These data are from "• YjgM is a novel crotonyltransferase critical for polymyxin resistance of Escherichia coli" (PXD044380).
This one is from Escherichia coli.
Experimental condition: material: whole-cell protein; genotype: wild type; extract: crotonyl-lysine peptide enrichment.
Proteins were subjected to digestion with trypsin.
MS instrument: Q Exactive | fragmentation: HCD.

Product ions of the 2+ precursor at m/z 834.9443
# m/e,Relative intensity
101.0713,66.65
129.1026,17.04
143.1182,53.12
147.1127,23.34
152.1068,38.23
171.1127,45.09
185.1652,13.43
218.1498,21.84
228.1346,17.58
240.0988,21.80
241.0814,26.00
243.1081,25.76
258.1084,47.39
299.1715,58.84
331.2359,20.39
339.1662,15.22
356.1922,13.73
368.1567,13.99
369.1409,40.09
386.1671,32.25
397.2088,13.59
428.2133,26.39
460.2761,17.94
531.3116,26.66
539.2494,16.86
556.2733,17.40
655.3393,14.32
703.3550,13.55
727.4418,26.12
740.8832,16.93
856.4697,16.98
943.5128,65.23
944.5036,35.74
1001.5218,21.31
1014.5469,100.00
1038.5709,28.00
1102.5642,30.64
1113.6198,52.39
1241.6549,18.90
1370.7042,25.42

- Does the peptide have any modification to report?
  Yes. Mods: crotonylation on K10.

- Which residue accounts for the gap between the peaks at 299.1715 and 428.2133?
  The gap equals 129.0418 and corresponds to glutamate (E), which has a residue mass of 129.0426.

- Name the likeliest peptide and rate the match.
  #1 AVQEQVASEK[Crotonyl]AELAK | almost certain, 99%

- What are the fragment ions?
  immonium Q = 101.07 | y1-H2O+ = 129.10 | a2+ = 143.12 | y1+ = 147.11 | b2+ = 171.11 | y2+ = 218.15 | VQ internal = 228.13 | QE-H2O internal = 240.10 | QE internal = 258.11 | b3+ = 299.17 | y3+ = 331.24 | QEQ-H2O internal = 368.16 | QEQ internal = 386.17 | EK[Crotonyl]A internal = 397.21 | b4+ = 428.21 | y4+ = 460.28 | y5+ = 531.31 | b5-NH3+ = 539.25 | b5+ = 556.27 | b6+ = 655.34 | y6+ = 727.44 | y13-H2O++ = 740.88 | y7+ = 856.47 | y8+ = 943.51 | y9+ = 1014.55 | y10+ = 1113.62 | y12+ = 1370.70